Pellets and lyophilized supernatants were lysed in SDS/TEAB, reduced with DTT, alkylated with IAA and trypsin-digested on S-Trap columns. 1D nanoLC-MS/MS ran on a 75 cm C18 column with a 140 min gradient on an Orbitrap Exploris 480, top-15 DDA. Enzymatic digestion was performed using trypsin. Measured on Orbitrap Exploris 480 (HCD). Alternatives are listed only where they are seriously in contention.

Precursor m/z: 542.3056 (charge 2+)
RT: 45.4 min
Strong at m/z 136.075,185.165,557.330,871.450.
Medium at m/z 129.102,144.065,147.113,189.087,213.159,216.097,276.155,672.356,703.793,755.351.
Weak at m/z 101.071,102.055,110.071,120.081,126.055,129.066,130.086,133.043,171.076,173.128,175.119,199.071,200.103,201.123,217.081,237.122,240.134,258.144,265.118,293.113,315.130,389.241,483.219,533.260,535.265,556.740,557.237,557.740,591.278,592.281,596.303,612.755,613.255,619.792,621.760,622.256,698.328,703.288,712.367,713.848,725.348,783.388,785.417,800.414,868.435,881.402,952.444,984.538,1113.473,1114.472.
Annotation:
147.113,y1
276.155,y2
389.241,y3
557.330,y5
672.356,y6
800.414,y7
871.450,y8
984.538,y9
213.159,b2
129.102,y1-H2O
130.086,y1-NH3
258.144,y2-H2O
783.388,y7-NH3
185.165,a2
200.103,int(AQ)
315.130,int(AQD)
101.071,imm(Q)
102.055,imm(E)
Assignment: VIAQDPAIEK, confident
Modified residues: none
Calculated mass: 1082.5972 Da
Precursor mass error: -0.5 ppm
Explained intensity: 46%
Bond coverage: 8 of 9
Neutral mass: 1082.597 Da
Probable second peptide in the scan: TNLGYC(+57.02)TVR/2 at m/z 542.26, with y1 175.119, b2 216.097, y4 535.265, y5 698.328, y6 755.351, y7 868.435